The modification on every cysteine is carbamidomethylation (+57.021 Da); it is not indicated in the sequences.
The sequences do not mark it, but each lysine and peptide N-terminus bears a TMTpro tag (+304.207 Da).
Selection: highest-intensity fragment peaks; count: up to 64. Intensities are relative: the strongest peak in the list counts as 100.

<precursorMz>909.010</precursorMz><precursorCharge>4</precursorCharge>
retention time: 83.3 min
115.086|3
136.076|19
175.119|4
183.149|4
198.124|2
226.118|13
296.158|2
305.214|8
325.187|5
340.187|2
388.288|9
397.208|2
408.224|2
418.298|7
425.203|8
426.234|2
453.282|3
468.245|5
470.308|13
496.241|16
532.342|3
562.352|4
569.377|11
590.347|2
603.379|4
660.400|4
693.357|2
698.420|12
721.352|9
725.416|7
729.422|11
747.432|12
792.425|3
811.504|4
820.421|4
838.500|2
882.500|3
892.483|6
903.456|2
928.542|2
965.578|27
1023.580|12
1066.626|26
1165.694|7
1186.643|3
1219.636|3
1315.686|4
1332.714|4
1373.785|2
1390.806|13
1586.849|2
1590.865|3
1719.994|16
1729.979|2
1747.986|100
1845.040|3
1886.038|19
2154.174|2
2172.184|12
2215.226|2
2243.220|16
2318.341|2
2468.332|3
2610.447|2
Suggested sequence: IGGAGSYIYEKPPTEAPQVTGPIEVPVVR
Estimated confidence: 99%
Formula: C154[13C]14H268N36[15N]4O48
Matched intensity: 88%
Cleavages seen: 20 of 28
Cleavage: one end was not made by the enzyme
Order not fixed by the main ion series: Y7-I8, P13-E15, P17-Q18, G21-P22, P26-V28
Annotation: 136.08 [immonium Y] | 175.12 [y1] | 198.12 [int(PQ-CO)] | 226.12 [int(PQ)] | 296.16 [int(PPT)] | 305.21 [tag ion] | 325.19 [int(PQV)] | 340.19 [int(PIE)] | 397.21 [int(GPIE)] | 418.30 [b1] | 425.20 [int(PPTE)] | 426.23 [int(PQVT)] | 453.28 [y4-NH3] | 470.31 [y4] | 496.24 [int(PPTEA)] | 532.34 [b3] | 562.35 [int(EK)] | 569.38 [y5] | 603.38 [b4] | 660.40 [b5] | 698.42 [y6] | 725.42 [int(YEK)] | 729.42 [b6-H2O] | 747.43 [b6] | 811.50 [y7] | 838.50 [int(IYEK)] | 892.48 [b7-H2O] | 965.58 [y9] | 1023.58 [b8] | 1066.63 [y10] | 1165.69 [y11] | 1186.64 [b9] | 1315.69 [b10] | 1373.79 [y13-NH3] | 1390.81 [y13] | 1719.99 [a11] | 1747.99 [b11] | 1845.04 [b12] | 1886.04 [y18] | 2154.17 [b15-H2O] | 2172.18 [b15] | 2215.23 [a16] | 2243.22 [b16] | 2318.34 [y19] | 2468.33 [b18] | 2610.45 [y21]

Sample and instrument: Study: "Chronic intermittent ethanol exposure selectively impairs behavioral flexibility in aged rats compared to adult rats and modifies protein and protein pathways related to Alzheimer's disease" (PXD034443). Source organism: Rattus norvegicus. Proteins were cut into peptides with trypsin. Instrument | Q Exactive HF.